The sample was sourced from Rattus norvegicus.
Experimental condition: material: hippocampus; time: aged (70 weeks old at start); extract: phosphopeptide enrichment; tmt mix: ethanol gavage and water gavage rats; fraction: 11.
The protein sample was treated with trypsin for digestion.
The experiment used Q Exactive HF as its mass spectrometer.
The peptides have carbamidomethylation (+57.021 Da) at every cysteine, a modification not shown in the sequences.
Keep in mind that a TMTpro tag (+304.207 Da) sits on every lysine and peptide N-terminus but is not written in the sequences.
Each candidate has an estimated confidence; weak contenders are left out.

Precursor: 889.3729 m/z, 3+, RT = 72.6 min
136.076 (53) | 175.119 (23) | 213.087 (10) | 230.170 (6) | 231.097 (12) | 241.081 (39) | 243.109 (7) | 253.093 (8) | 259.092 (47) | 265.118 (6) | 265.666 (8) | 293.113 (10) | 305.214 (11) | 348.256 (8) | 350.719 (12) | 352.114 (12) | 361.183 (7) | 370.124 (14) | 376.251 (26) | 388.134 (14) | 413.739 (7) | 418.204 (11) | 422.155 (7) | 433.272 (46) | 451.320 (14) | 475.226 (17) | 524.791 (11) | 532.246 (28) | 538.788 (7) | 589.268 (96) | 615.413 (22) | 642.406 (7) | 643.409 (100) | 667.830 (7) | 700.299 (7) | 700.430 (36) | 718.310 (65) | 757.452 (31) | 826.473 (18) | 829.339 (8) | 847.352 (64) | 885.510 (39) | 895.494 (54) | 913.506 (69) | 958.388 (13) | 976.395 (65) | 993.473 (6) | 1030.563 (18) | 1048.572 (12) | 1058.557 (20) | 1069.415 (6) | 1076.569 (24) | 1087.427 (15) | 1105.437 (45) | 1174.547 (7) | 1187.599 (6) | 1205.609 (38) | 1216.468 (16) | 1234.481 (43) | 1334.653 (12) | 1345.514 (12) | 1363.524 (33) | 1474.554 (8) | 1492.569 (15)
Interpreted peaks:
- imm. Y, 136.076
- y1, 175.119
- int(EE-CO), 231.097
- int(EE-H2O), 241.081
- int(EE), 259.092
- int(YE-CO), 265.118
- int(YE), 293.113
- cleaved tag, 305.214
- a1, 348.256
- y3, 361.183
- int(EEE-H2O), 370.124
- b1, 376.251
- int(EEE), 388.134
- y4, 418.204
- int(YEE), 422.155
- b2, 433.272
- y5, 475.226
- y6, 532.246
- y7, 589.268
- a4, 615.413
- b4, 643.409
- y8-H2O, 700.299
- b5, 700.430
- y8, 718.310
- b6, 757.452
- b7-H3PO4, 826.473
- y9-H2O, 829.339
- y9, 847.352
- b8-H3PO4, 913.506
- y10-H2O, 958.388
- y10, 976.395
- b8-H2O, 993.473
- b9-H3PO4, 1076.569
- y11-H2O, 1087.427
- y11, 1105.437
- b9, 1174.547
- b10-H3PO4, 1205.609
- y12-H2O, 1216.468
- y12, 1234.481
- b11-H3PO4, 1334.653
- y13-H2O, 1345.514
- y13, 1363.524
- y14-H2O, 1474.554
- y14, 1492.569
Candidates:
  AGPLGGS(ph)SYEEEEEEEGGGGGER (0.95)
  AGPLGGSS(ph)YEEEEEEEGGGGGER (0.05)
Too few site-determining ions to place the modification firmly.
Mods: phosphorylation on S7; Theoretical neutral mass: 2665.0989 Da; Mass error: -0.8 ppm; Precursor neutral mass: 2665.097 Da